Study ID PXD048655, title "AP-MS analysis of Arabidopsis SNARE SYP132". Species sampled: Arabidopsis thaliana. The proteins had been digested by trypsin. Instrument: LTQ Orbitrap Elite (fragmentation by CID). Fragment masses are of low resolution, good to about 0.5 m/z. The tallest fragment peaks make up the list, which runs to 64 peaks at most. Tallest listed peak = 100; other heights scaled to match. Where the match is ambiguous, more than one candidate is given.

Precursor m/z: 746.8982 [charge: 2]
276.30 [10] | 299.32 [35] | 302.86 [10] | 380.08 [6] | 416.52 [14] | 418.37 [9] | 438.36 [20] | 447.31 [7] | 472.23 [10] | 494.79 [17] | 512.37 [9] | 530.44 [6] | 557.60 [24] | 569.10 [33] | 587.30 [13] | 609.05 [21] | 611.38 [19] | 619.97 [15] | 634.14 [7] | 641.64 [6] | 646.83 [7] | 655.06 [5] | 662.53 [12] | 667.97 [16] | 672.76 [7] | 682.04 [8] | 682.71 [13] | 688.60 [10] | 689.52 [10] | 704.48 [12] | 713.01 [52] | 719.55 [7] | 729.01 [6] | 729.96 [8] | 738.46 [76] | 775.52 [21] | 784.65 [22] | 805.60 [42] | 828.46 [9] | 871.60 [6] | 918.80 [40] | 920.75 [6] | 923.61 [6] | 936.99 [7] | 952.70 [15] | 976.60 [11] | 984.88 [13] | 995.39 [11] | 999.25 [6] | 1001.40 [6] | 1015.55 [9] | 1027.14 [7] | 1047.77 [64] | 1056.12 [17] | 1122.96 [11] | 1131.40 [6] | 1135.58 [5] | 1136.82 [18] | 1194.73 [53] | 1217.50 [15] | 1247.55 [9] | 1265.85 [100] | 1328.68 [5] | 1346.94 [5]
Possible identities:
* VQAFEISTELVEK [99%]
Chemical formula: C67H109N15O23
Calculated monoisotopic mass: 1491.7821 Da
Precursor mass error: -0.2 ppm
Explained intensity: 36%
Observed mass: 1491.782 Da
Residues the ladder does not order: V1-Q2, T8-V11
Labelled peaks: 276.30: y(2), 299.32: b(3), 418.37: a(4), 688.60: b(6), 775.52: b(7), 805.60: y(7), 918.80: y(8), 1047.77: y(9), 1194.73: y(10), 1265.85: y(11), 1328.68: b(12)-H2O, 1346.94: b(12)